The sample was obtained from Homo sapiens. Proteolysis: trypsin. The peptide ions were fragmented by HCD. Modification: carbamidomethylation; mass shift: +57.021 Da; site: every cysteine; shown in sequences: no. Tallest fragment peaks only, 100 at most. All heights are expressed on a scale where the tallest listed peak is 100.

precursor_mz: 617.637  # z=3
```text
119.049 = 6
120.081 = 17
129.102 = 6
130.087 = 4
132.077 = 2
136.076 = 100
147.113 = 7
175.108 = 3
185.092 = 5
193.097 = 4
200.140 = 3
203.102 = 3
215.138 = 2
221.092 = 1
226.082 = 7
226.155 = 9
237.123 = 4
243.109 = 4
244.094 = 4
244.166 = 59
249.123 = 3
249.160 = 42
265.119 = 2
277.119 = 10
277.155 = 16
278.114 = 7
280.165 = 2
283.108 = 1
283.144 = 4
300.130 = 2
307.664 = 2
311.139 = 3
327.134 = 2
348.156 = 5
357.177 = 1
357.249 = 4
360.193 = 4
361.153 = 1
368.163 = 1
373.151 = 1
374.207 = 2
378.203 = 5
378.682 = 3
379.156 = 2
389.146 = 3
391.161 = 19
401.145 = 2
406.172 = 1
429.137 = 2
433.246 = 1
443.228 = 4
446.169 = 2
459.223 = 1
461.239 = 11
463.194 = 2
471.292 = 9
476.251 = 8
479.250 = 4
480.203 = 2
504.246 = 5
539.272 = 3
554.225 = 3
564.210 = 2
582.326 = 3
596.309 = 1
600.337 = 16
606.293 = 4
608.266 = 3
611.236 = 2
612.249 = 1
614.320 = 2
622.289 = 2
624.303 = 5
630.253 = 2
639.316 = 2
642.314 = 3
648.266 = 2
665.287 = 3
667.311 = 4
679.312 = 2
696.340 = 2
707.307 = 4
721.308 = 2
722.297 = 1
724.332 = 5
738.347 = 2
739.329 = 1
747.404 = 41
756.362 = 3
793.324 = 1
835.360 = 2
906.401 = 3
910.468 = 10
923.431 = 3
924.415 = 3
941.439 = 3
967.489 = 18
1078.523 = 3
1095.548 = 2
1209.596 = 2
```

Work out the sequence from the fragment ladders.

The 3+ precursor ion, m/z 617.637, has neutral mass 1849.889 Da.

The y ions, taken from the C-terminus, build up from water plus a proton (19.018):
y1 147.113: +128.095 = K
y2 244.166: +97.053 = P
y3 357.249: +113.083 = L/I
y4 471.292: +114.043 = N
y5 600.337: +129.045 = E
y6 747.404: +147.067 = F
y7 910.468: +163.064 = Y
y8 967.489: +57.021 = G
y9 1095.548: +128.059 = Q
y10 1209.596: +114.048 = N
What remains between the final y ion and the whole peptide (MH+)? 641.30 = a gap, not read here

b ions: N-terminus first, starting mass one proton (1.007):
b2 277.155: +276.148 = perhaps L/I + Y (order unknown)
b3 378.203: +101.048 = T
b4 479.250: +101.047 = T
b5 642.314: +163.064 = Y
b6 756.362: +114.048 = N
b8 941.439: +185.077 = perhaps A + N, or G + Q (order unknown)

So far the sequence reads <gap 276.148>TTYNQGYFENLPK, with masses in place of the unread parts. L stands for leucine or isoleucine, which have the same mass.

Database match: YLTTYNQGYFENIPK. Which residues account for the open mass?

The gap of 276.148 is YL, calculated 276.147.
The peptide's calculated mass is 1849.889 Da.

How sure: 99%
Matched peaks:
120.081 → Imm-F
129.102 → y1-H2O
130.087 → y1-NH3
136.076 → Imm-Y
147.113 → y1
175.108 → int TT-CO
185.092 → int TT-H2O
193.097 → int GY-CO
203.102 → int TT
215.138 → int LT
221.092 → int GY
226.082 → int EN-H2O
226.155 → y2-H2O
237.123 → int TY-CO
243.109 → int NQ
244.094 → int EN
244.166 → y2
249.123 → int FE-CO
249.160 → a2
265.119 → int TY
277.119 → int FE
277.155 → b2
278.114 → int YN
283.144 → int YF-CO
300.130 → int NQG
311.139 → int YF
357.177 → int ENI
357.249 → y3
360.193 → b3-H2O
368.163 → int GYF
373.151 → int FEN-H2O
374.207 → y6 2+
378.203 → b3
391.161 → int FEN
406.172 → int YNQ
461.239 → b4-H2O
463.194 → int YNQG
471.292 → y4
479.250 → b4
504.246 → int FENI
539.272 → y9-H2O 2+
554.225 → int YFEN
582.326 → y5-H2O
600.337 → y5
614.320 → a5
624.303 → b5-H2O
642.314 → b5
738.347 → b6-H2O
739.329 → b6-NH3
747.404 → y6
756.362 → b6
910.468 → y7
923.431 → b8-H2O
924.415 → b8-NH3
941.439 → b8
967.489 → y8
1078.523 → y9-NH3
1095.548 → y9
1209.596 → y10